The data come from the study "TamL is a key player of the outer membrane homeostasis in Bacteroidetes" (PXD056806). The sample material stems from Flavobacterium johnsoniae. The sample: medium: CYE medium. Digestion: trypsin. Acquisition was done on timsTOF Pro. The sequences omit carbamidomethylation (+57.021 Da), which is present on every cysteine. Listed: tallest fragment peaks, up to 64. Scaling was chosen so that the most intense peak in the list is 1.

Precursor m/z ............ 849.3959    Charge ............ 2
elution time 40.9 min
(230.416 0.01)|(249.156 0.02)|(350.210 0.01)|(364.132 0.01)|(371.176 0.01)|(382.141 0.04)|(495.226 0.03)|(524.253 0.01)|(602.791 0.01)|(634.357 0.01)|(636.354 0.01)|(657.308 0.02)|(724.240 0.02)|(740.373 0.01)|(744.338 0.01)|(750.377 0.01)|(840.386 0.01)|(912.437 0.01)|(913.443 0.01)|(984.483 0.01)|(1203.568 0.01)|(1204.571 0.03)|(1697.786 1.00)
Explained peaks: 634.357 y5, 912.437 y7 +YD, 1203.568 y10 +GYA, 740.373 y12^2 +YI, 382.141 b3 +SMY, 495.226 b4 +I, 364.132 b3-18, 840.386 precursor-18^2, 1697.786 precursor
Leading candidate: SMYIGYAYDRETTK - 0.90
Modified residues: none | Chemical formula: C75H112N18O25S | Monoisotopic mass: 1696.7767 Da | Bond coverage: 5 of 13 | Protein match: Type IX secretion system membrane protein PorP/SprF (Fjoh_3951, A5FCV6) | Protein's organism: Flavobacterium johnsoniae | Order taken from the database: S1-M2, G5-A7, Y8-D9, R10-K14